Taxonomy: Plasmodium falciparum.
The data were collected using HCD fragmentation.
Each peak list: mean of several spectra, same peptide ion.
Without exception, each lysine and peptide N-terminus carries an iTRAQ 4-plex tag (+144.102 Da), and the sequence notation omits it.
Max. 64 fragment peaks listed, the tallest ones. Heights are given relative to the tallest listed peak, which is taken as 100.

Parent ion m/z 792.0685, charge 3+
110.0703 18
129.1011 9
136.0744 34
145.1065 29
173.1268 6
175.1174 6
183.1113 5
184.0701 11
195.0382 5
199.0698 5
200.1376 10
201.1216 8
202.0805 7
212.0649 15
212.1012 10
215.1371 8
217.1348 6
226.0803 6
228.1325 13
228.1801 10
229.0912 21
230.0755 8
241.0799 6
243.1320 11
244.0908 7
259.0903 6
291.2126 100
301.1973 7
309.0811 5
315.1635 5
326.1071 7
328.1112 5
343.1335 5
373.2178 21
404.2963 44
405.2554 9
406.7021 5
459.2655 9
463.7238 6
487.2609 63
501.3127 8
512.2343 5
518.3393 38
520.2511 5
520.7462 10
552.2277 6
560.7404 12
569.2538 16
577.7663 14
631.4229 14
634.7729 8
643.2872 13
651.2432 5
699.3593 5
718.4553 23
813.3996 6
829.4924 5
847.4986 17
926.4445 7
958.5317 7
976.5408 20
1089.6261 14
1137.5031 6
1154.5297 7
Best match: IDNPNNNNNMLEESLNLK
Est. probability: 99%
Modified residues: only the fixed ones; Calculated mass: 2373.1838 Da; Bond coverage: 12 of 17
Explained peaks: tag ion = 145.1065; int. SL-CO = 173.1268; int. SL-H2O = 183.1113; int. LN-CO = 200.1376; int. SL = 201.1216; int. DN-CO = 202.0805; int. NP = 212.1012; int. LE-CO = 215.1371; int. LN = 228.1325; int. NN = 229.0912; int. DN = 230.0755; int. EE-H2O = 241.0799; int. LE = 243.1320; int. EE = 259.0903; y1 = 291.2126; int. SLN = 315.1635; int. NNN = 343.1335; b2 = 373.2178; y2 = 404.2963; a3 = 459.2655; b3 = 487.2609; y3-NH3 = 501.3127; y3 = 518.3393; y4 = 631.4229; y5 = 718.4553; y6-H2O = 829.4924; y6 = 847.4986; b7 = 926.4445; y7-H2O = 958.5317; y7 = 976.5408; y8 = 1089.6261; b9-NH3 = 1137.5031; b9 = 1154.5297